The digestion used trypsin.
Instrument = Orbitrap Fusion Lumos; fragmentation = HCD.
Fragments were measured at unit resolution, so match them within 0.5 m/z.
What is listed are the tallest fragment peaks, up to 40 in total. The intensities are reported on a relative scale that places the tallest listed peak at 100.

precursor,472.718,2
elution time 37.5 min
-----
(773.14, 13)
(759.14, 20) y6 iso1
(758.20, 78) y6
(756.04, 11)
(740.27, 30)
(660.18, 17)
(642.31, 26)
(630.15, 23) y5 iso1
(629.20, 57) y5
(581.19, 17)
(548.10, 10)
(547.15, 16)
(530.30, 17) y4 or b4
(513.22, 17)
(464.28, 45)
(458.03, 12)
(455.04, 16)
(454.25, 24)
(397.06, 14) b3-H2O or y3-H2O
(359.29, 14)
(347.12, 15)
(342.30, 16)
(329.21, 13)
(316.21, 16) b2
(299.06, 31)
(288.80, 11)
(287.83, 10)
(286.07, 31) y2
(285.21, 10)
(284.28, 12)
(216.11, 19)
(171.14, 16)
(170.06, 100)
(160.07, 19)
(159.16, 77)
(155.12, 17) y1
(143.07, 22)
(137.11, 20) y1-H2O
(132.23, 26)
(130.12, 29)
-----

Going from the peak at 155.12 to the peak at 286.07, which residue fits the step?
The residue matching the gap of 130.95 is methionine (M), residue mass 131.04.

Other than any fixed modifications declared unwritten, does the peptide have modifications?
Yes, specifically a heavy SILAC label on K7.

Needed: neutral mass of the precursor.
943.421 Da, found by subtracting 1.00728 from the m/z and multiplying the difference by 2.

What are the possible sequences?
{"WEVDEMK[Label:13C(6)15N(2)]": "99%"}

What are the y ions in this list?
y1, y2, y5 and y6.